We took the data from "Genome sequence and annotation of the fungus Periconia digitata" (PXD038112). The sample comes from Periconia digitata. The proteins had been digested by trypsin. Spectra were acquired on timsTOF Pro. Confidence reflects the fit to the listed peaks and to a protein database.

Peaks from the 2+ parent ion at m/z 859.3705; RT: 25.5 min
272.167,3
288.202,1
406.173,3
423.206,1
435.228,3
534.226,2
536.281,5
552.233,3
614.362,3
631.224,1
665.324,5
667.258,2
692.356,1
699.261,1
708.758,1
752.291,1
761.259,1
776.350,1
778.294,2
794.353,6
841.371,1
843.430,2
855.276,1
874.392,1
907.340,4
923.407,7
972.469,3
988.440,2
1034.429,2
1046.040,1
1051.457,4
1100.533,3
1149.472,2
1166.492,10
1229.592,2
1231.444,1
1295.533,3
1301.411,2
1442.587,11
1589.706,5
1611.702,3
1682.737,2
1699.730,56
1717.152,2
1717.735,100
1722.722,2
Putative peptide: QFFEDQEEETYPR
Estimated confidence: secure, 99%
Alternative assignments: n/a
Mods: none; Precursor error: -0.2 ppm; Share of listed intensity explained: 64%; Backbone bonds with an ion: 11 of 12; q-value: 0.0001; Protein: CBS-domain-containing protein (PDIGIT_LOCUS11609, A0A9W4XUU2); Position in protein: 603-615; Measured neutral mass: 1716.726 Da
Annotation: 272.17 y2, 406.17 b3-NH3, 423.21 b3, 435.23 y3, 534.23 b4-H2O, 536.28 y4, 665.32 y5, 776.35 y6-H2O, 778.29 b6-NH3, 794.35 y6, 907.34 b7-NH3, 923.41 y7, 1034.43 y8-NH3, 1051.46 y8, 1149.47 y9-NH3, 1166.49 y9, 1295.53 y10, 1442.59 y11, 1589.71 y12, 1717.74 parent
Probable co-eluting peptide: TC[Carbamidomethyl]LLEQENDPTQLR [z=2] - 288.20 y2, 614.36 y5, 843.43 y7, 874.39 b7, 972.47 y8, 988.44 b8, 1100.53 y9